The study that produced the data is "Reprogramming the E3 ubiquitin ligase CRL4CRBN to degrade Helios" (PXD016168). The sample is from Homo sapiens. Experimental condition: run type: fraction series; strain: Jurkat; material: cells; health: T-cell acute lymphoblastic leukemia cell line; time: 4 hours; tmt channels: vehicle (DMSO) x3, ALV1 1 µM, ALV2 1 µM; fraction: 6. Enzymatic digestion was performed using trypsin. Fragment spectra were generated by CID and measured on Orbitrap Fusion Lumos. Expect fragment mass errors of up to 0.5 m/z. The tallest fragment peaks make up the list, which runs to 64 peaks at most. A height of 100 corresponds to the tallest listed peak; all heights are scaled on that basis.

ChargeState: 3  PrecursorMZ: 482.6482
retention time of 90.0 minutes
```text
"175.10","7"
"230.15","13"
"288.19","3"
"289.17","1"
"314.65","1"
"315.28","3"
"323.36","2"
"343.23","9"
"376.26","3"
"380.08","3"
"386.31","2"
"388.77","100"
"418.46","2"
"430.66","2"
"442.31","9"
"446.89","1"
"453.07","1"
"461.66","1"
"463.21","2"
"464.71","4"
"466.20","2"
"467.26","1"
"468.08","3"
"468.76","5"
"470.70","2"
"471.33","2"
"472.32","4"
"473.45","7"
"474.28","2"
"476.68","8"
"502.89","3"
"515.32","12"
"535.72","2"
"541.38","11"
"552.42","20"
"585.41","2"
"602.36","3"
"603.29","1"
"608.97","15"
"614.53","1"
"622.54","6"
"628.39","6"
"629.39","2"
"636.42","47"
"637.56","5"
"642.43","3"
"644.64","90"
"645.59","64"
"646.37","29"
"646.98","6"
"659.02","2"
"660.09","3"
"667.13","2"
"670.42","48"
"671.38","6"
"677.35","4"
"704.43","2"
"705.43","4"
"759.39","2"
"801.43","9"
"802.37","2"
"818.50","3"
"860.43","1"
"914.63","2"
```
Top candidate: (+229.16)-IVVEMIK(+229.16)R, secure, 99%
Error: +1.5 ppm; Bonds covered: 7 of 7; Precursor neutral mass: 1444.923 Da
Fragment assignments: 175.10 = y1 | 315.28 = a1 | 343.23 = b1 | 388.77 = y4^2+ | 442.31 = b2 | 502.89 = y6^2+ | 515.32 = y2-17 | 541.38 = b3 | 552.42 = y7^2+ | 628.39 = y3-17 | 629.39 = y3-17 13C | 636.42 = b7^2+ | 670.42 = b4 | 671.38 = b4 13C | 801.43 = b5 | 802.37 = b5 13C | 914.63 = b6